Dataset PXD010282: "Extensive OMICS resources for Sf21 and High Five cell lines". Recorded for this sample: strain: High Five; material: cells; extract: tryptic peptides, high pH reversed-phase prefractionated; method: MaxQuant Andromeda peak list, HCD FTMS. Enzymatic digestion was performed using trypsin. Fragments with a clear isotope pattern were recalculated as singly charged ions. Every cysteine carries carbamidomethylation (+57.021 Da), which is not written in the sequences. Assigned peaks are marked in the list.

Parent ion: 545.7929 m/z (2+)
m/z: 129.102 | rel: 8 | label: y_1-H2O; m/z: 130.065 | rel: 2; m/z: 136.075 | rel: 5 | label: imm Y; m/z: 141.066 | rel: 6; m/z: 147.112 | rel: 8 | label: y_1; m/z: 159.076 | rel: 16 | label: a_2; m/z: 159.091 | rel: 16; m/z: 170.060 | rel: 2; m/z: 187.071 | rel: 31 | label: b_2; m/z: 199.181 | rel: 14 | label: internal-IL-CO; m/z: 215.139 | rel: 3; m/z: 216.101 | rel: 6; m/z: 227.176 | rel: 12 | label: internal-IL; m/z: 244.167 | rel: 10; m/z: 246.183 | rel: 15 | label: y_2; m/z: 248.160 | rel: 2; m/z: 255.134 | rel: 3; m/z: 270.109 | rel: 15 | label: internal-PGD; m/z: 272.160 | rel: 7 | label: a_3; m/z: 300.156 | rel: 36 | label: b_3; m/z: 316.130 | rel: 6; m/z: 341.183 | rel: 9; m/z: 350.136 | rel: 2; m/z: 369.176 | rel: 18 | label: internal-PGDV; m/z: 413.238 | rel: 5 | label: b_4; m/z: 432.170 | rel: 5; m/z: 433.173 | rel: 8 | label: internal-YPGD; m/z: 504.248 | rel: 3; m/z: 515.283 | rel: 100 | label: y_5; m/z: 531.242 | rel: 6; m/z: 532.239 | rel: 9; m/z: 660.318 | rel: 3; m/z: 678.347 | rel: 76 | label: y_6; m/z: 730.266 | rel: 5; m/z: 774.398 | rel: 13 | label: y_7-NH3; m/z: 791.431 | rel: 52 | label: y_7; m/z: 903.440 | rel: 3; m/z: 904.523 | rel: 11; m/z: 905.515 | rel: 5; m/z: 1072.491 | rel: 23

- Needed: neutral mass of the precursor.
  In daltons, 1089.571, from (m/z − 1.00728) × 2.

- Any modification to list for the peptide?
  No, none.

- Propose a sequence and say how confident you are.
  {"GEILYPGDVK": 0.99}